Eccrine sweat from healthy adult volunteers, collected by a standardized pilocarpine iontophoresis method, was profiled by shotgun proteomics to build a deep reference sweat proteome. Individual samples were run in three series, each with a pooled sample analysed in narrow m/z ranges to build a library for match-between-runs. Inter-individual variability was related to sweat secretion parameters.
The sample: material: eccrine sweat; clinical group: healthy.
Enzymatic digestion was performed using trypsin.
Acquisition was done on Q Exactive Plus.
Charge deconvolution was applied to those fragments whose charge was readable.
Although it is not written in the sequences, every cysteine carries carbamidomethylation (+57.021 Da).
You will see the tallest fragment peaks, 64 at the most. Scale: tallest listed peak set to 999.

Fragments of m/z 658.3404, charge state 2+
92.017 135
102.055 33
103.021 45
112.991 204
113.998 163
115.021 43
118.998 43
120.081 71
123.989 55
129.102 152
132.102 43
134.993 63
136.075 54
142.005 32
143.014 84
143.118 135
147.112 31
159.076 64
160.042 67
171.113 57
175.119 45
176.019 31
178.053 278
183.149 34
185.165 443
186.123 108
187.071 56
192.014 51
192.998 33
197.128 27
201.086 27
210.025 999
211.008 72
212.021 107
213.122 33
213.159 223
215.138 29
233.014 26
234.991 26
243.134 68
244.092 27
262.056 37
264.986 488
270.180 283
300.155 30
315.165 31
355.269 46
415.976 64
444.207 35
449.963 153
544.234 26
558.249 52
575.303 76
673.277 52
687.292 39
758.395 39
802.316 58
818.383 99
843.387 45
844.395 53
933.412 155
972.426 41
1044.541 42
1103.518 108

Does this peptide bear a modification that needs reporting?
No reportable modification.

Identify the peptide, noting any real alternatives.
VLGIDGGEGKEEL (near certain, 99%)

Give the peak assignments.
ion	m/z
E immonium	102.055
y1	132.102
a2	185.165
b2	213.159
y2-H2O	243.134
int(GGE)	244.092
b3	270.180
int(EGK)	315.165
int(EGKE)	444.207
y5	575.303
y8	818.383
y9	933.412
y11	1103.518